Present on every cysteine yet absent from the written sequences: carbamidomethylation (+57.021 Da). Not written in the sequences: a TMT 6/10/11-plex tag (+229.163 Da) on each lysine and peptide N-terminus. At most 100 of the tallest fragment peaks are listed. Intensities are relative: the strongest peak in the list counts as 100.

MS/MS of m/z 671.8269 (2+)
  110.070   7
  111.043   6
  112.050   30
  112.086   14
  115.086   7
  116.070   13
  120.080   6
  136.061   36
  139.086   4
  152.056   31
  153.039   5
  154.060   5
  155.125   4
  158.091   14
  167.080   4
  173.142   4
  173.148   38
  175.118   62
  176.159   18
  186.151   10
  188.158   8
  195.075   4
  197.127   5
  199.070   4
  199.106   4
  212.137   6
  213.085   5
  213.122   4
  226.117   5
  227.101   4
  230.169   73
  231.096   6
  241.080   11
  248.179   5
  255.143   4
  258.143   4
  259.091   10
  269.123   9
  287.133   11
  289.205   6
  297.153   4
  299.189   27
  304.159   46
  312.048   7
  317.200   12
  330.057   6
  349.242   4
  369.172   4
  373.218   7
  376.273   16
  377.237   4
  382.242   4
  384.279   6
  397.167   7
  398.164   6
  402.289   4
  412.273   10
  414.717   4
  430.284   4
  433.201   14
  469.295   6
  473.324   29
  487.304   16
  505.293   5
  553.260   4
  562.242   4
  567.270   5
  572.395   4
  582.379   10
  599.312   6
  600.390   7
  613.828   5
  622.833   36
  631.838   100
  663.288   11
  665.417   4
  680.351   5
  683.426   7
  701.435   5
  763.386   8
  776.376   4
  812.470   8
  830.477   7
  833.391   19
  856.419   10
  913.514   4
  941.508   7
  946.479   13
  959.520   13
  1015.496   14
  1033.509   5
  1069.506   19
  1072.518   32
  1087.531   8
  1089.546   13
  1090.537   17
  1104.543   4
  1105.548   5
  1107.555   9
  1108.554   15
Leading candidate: S(+79.97)LGITEEER, probability 0.55; or LS(+79.97)GITEEER, probability 0.15
The peaks leave doubt about the order of one residue pair.
Observed mass: 1341.639 Da
Fragment matches (best match): 175.118 -> y1, 304.159 -> y2, 433.201 -> y3, 562.242 -> y4, 663.288 -> y5, 776.376 -> y6, 833.391 -> y7, 946.479 -> y8, 397.167 -> b1, 567.270 -> b3, 680.351 -> b4, 158.091 -> y1-NH3, 287.133 -> y2-NH3, 412.273 -> b2-H3PO4, 469.295 -> b3-H3PO4, 582.379 -> b4-H3PO4, 683.426 -> b5-H3PO4, 763.386 -> b5-H2O, 812.470 -> b6-H3PO4, 941.508 -> b7-H3PO4, 369.172 -> a1, 622.833 -> p-H3PO4^2, 112.086 -> imm R-NH3, 230.169 -> tag ion

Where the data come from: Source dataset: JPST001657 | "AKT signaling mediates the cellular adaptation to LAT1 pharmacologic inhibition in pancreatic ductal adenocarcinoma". Organism of origin: Homo sapiens. Digestion of the proteins employed trypsin. Mass spectrometer: Q Exactive.